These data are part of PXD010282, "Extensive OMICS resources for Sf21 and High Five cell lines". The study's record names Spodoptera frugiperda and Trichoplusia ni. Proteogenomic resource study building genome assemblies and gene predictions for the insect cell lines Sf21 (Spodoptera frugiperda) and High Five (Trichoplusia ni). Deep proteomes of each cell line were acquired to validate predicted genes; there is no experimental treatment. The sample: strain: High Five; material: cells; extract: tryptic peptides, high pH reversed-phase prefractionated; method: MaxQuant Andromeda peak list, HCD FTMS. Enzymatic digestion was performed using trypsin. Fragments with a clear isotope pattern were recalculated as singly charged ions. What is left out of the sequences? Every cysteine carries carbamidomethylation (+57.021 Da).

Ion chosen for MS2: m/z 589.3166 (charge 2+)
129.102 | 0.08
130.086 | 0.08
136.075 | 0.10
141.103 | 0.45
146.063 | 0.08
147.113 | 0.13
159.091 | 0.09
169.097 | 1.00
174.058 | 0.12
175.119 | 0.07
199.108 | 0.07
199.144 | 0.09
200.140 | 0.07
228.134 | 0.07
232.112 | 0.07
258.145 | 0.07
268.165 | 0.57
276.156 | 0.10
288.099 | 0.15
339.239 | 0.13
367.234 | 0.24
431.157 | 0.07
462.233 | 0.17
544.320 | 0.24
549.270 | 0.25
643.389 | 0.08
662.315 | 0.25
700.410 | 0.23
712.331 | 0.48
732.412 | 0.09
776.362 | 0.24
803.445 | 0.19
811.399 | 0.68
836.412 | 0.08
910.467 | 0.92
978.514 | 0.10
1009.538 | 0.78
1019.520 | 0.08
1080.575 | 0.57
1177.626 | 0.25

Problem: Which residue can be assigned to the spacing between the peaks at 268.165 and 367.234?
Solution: With a residue mass of 99.068, valine (V) matches the gap of 99.069.

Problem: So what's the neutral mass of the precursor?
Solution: Mass (neutral) 1176.619 Da, computed as (m/z − 1.00728) × 2.

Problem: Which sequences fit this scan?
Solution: {"PAVVVYSWEK": 0.99}

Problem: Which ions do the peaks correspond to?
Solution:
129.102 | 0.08 y1-H2O
130.086 | 0.08 y1-NH3
136.075 | 0.10 imm Y
141.103 | 0.45 a2
146.063 | 0.08 none
147.113 | 0.13 y1
159.091 | 0.09 imm W
169.097 | 1.00 b2
174.058 | 0.12 none
175.119 | 0.07 none
199.108 | 0.07 none
199.144 | 0.09 internal VV
200.140 | 0.07 none
228.134 | 0.07 none
232.112 | 0.07 none
258.145 | 0.07 y2-H2O
268.165 | 0.57 b3
276.156 | 0.10 y2
288.099 | 0.15 none
339.239 | 0.13 a4
367.234 | 0.24 b4
431.157 | 0.07 none
462.233 | 0.17 y3
544.320 | 0.24 none
549.270 | 0.25 y4
643.389 | 0.08 none
662.315 | 0.25 none
700.410 | 0.23 none
712.331 | 0.48 y5
732.412 | 0.09 none
776.362 | 0.24 none
803.445 | 0.19 none
811.399 | 0.68 y6
836.412 | 0.08 none
910.467 | 0.92 y7
978.514 | 0.10 none
1009.538 | 0.78 y8
1019.520 | 0.08 none
1080.575 | 0.57 y9
1177.626 | 0.25 precursor